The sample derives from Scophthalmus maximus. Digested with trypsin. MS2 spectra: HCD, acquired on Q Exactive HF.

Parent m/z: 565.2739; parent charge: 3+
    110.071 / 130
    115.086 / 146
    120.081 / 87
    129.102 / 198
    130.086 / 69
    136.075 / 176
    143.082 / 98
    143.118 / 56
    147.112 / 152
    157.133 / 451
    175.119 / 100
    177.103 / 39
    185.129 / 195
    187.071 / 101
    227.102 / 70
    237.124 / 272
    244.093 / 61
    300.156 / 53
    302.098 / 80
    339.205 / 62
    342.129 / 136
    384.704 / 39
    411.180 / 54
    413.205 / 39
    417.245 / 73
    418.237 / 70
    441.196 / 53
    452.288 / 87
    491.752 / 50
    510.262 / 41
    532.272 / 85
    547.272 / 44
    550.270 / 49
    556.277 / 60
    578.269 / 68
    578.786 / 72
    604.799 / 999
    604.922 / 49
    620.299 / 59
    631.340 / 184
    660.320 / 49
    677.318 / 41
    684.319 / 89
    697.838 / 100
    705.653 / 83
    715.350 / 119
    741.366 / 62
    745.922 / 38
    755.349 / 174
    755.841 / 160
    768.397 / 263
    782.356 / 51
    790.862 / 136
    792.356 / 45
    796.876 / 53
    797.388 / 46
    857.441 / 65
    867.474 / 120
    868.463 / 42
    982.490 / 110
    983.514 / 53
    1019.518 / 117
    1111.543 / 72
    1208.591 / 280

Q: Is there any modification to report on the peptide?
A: No modifications to list.

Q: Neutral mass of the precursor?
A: Using (m/z − 1.00728) × 3, the mass is 1692.800 Da.

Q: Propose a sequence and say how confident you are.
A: LADGEPEDVHVDLER, probability 0.99

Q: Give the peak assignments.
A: {"y1": 175.119, "y3": 417.245, "y4": 532.272, "y5": 631.340, "y6": 768.397, "y6^2": 384.704, "y7": 867.474, "y8": 982.490, "y8^2": 491.752, "y9": 1111.543, "y9^2": 556.277, "y10": 1208.591, "y10^2": 604.799, "y12^2": 697.838, "y13^2": 755.349, "y14^2": 790.862, "b2": 185.129, "b3": 300.156, "y9-H2O^2": 547.272, "y11-H2O^2": 660.320, "y14-NH3^2": 782.356, "a2": 157.133, "internal AD": 187.071, "internal EP": 227.102, "internal ADG": 244.093, "internal DGE": 302.098, "internal PED": 342.129, "internal PEDV": 441.196, "H immonium": 110.071}

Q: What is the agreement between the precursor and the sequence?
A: We calculate m/z 565.2724, so the error is +2.6 ppm.